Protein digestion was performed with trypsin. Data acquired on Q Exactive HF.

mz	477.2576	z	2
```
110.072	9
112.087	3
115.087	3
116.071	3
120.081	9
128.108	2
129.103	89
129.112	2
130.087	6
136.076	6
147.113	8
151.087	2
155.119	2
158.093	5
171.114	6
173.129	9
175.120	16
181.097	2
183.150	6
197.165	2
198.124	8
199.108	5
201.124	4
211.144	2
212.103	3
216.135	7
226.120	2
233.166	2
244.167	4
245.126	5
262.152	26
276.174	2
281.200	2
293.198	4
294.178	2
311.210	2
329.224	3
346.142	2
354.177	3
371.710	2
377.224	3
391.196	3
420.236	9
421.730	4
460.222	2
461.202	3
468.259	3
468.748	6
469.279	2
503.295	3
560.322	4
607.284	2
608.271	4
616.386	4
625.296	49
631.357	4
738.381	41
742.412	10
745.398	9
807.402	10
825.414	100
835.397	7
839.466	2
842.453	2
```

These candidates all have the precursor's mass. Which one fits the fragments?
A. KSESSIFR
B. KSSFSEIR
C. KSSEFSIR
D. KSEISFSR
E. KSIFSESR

E; KSIFSESR. Count the b and y ions that match: 4 for A, 4 for B, 4 for C, 5 for D and 7 for E.

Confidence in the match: near certain, 99%
Peak annotations: 825.414 (y7), 625.296 (y5), 738.381 (y6), 262.152 (y2), 175.120 (y1), 807.402 (y7-H2O), 120.081 (imm. F), 173.129 (int. SI-CO), 198.124 (b2-H2O), 216.135 (b2), 468.748 (p-NH3²⁺), 158.093 (y1-NH3), 199.108 (b2-NH3), 245.126 (y2-NH3), 608.271 (y5-NH3), 201.124 (int. SI), 461.202 (y4-NH3), 112.087 (imm. R-NH3), 391.196 (y3), 607.284 (y5-H2O), 311.210 (b3-H2O)